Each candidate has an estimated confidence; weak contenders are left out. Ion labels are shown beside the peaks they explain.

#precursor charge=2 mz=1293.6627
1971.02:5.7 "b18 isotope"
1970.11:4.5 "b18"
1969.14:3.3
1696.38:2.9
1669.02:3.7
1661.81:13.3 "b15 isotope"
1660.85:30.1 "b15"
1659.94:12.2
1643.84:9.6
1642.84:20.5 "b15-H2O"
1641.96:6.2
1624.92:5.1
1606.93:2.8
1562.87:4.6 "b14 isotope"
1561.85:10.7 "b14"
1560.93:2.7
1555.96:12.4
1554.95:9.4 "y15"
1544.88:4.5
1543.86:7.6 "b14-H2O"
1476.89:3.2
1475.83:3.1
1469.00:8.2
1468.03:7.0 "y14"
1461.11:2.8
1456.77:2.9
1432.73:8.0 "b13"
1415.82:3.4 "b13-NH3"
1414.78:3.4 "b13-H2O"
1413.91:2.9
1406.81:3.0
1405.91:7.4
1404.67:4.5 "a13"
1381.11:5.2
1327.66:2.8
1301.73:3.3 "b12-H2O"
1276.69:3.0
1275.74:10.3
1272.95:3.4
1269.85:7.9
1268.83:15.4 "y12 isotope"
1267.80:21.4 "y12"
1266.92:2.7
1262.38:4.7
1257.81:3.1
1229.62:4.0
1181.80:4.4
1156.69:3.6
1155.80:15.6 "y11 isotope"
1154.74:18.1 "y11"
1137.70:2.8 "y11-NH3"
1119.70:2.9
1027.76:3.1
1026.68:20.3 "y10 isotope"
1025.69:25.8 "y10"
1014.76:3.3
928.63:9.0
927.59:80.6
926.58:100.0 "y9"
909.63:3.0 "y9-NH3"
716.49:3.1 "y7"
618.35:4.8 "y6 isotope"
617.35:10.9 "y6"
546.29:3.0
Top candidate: TSIEDQ[Deamidated]DELSSLLQ[Deamidated]VPLVAGTVNR
Assignment confidence: more likely than not

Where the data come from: Origin (species): Homo sapiens. The sample: strain: HEK293T; material: cells; treatment: bait: MALAT1-targeting guide RNA; method: CARPID proximity labelling, LC-MS/MS. Digestion: trypsin. Fragments were measured at unit resolution, so match them within 0.5 m/z.